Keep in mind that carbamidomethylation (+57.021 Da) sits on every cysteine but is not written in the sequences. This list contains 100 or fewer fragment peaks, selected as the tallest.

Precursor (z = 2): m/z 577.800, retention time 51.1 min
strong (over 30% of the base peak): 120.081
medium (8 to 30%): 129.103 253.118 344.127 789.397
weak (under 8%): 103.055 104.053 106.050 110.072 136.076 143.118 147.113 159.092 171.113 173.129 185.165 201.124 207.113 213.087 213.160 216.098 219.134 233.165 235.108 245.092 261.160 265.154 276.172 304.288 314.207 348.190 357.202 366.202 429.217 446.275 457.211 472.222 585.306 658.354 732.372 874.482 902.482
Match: LGFKPDMLFS
Chance of being right: 99%
Modified residues: none
Formula: C55H83N11O14S
Explained intensity: 73%
Residues the ladder does not order: L1-G2, F3-K4, P5-D6
Explained peaks: {"106.050": "y1+", "253.118": "y2+", "366.202": "y3+", "171.113": "b2+", "446.275": "b4+", "658.354": "b6+", "789.397": "b7+", "902.482": "b8+", "235.108": "y2-H2O+", "348.190": "y3-H2O+", "143.118": "a2+", "874.482": "a8+", "213.087": "PD internal", "233.165": "LF-CO internal", "261.160": "LF internal", "276.172": "FK internal", "344.127": "PDM internal", "457.211": "PDML internal", "472.222": "KPDM internal", "104.053": "Imm-M", "120.081": "Imm-F"}

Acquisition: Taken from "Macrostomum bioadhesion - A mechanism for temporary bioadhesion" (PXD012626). Species: Macrostomum lignano. The sample: strain: DV1. Proteins were digested with trypsin. Instrument: Q Exactive; fragmentation: HCD.